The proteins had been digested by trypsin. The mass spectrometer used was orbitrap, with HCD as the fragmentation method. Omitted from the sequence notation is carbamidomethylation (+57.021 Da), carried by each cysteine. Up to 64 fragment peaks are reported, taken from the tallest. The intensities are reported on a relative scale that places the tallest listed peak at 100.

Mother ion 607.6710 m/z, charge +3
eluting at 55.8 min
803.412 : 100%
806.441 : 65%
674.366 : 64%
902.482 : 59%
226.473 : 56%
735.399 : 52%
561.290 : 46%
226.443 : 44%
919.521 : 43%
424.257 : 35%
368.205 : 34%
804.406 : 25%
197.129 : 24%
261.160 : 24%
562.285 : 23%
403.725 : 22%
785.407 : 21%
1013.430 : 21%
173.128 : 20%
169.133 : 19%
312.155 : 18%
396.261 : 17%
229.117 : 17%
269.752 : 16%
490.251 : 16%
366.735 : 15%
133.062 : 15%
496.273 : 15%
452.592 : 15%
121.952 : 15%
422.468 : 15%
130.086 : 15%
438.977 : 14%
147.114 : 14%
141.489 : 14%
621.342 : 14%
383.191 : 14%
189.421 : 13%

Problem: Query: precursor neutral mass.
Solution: 1819.991 Da, calculated as (m/z − 1.00728) × 3.

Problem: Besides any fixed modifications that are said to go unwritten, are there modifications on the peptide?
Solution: No modifications to list.

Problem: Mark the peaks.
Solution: 803.412 [y7], 806.441 [b9], 674.366 [y6], 902.482 [y8], 735.399 [b8], 561.290 [y5], 919.521 [b10], 424.257 [b5], 197.129 [b2], 785.407 [y7-H2O], 169.133 [a2], 312.155 [int. PVD], 396.261 [a5], 229.117 [int. VE], 490.251 [y4], 496.273 [int. PVDAL], 130.086 [y1-NH3], 147.114 [y1], 383.191 [int. APVD]

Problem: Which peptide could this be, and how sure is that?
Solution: PVVGAPVDALVELADEVK - secure

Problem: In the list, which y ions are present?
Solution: y1, y4, y5, y6, y7 and y8.